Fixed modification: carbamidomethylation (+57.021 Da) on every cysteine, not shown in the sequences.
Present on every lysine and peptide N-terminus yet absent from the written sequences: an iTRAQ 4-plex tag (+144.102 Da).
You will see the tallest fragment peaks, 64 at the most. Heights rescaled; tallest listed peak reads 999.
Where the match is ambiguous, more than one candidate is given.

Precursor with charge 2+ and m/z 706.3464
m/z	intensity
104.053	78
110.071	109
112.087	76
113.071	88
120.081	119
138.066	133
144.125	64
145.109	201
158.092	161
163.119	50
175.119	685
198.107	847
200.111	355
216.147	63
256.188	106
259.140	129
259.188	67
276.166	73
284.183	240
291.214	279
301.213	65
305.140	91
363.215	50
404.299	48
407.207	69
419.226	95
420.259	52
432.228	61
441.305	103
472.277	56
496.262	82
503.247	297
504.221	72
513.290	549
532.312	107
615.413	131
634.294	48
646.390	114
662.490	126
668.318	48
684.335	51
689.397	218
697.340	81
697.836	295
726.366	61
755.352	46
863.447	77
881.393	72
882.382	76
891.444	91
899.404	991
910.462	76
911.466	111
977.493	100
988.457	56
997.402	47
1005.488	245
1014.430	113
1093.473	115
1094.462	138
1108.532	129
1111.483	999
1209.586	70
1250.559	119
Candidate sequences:
#1 RPDGSSFNMTR - firm, 99%
Mass error: -0.9 ppm
Matched intensity: 60%
Cleavages seen: 9 of 10
Order not shown by the fragments: G4-S5
Fragment annotation:
175.12: y1
276.17: y2
407.21: y3
668.32: y5
755.35: y6
899.40: y8
1014.43: y9
1111.48: y10
301.21: b1
513.29: b3
891.44: b7
1005.49: b8
503.25: b8²⁺
158.09: y1-NH3
259.14: y2-NH3
504.22: y4-NH3
881.39: y8-H2O
882.38: y8-NH3
997.40: y9-NH3
1093.47: y10-H2O
1094.46: y10-NH3
496.26: b3-NH3
726.37: b6-H2O
988.46: b8-NH3
863.45: a7
977.49: a8
697.34: p-H2O²⁺
697.84: p-NH3²⁺
104.05: M immonium
112.09: R-NH3 immonium
120.08: F immonium
145.11: tag ion

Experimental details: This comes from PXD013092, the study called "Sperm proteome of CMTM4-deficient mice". The sample comes from Mus musculus. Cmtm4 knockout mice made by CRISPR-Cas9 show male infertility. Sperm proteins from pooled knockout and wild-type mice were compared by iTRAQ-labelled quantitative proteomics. Sample conditions: material: sperm; itraq mix: Cmtm4 knockout and wild type. The peptides result from digestion with trypsin. The mass spectrometer used for acquisition was Q Exactive.